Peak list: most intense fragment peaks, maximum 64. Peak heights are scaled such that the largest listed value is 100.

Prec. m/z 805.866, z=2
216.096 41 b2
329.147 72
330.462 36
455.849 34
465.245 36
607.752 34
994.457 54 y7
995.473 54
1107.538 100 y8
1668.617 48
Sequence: NTC(+57.02)QIFDIEWER - 0.90
Molecular formula: C70H103N19O23S
Monoisotopic mass: 1609.7195 Da
Cleavages seen: 3 of 11
Organism: Caenorhabditis elegans

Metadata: The sample was prepared from Caenorhabditis elegans. Recorded for this sample: material: whole worm lysate, RNA bait pulldown; time: gravid adult; medium: NGM plates with E. coli HB101. Protein cleavage by trypsin. Instrument: Q Exactive. These are deconvoluted peaks, so an ion of higher charge, the precursor included, can appear at its 1+ m/z.